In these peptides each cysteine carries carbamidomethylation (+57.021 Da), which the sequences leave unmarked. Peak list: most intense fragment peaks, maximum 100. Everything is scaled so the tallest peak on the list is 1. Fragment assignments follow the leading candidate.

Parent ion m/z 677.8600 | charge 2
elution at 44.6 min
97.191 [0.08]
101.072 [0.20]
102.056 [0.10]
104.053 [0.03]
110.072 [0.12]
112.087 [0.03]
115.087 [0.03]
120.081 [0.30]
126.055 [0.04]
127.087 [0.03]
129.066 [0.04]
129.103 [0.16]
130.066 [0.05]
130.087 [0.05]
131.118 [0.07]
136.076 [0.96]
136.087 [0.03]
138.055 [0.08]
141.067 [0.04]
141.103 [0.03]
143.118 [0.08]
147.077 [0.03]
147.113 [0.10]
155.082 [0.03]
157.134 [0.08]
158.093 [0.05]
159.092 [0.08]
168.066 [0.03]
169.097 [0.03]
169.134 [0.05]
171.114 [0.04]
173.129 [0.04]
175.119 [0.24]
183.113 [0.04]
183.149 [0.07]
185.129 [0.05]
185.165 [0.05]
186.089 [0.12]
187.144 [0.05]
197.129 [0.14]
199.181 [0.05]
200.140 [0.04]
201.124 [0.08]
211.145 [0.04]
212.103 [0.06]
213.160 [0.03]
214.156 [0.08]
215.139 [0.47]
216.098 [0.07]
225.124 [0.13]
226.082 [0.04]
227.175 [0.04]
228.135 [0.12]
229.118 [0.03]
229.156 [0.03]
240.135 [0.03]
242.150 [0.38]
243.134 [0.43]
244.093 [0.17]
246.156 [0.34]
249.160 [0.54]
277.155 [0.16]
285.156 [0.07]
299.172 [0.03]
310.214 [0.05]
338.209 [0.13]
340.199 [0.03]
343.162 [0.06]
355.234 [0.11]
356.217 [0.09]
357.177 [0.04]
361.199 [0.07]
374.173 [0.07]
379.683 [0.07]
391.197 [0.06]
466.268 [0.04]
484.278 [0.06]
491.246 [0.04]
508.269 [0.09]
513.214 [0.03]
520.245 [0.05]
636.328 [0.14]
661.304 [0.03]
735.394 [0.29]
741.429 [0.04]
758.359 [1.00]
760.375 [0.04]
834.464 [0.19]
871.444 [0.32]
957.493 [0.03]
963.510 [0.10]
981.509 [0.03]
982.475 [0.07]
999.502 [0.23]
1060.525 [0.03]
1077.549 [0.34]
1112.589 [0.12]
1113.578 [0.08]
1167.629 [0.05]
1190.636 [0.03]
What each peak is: 101.07 immonium Q, 102.06 a1, 112.09 immonium R-NH3, 158.09 y1-NH3, 159.09 immonium W, 175.12 y1, 215.14 a2, 225.12 b2-H2O, 243.13 b2, 246.16 y2, 338.21 b3-H2O, 355.23 int LLQ, 356.22 b3, 379.68 y6++, 466.27 b4-H2O, 484.28 b4, 491.25 y8-H2O++, 513.21 int PNWD, 661.30 y5, 758.36 y6, 871.44 y7, 982.48 y8-NH3, 999.50 y8, 1112.59 y9
Best candidate: ELLQLPNWDAR
Chance of being right: 0.99
Modifications: none | Chemical formula: C61H95N17O18 | Intensity explained: 38% | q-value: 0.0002 | Protein match: Fatty acid synthase 3 (FAS3, A0A7H1RHJ9) | Precursor neutral mass: 1353.705 Da

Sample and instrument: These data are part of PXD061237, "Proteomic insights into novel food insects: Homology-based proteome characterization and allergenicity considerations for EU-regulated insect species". Experimental condition: material: dried whole insect powder. The proteins underwent trypsin digestion. Acquisition instrument: Q Exactive HF.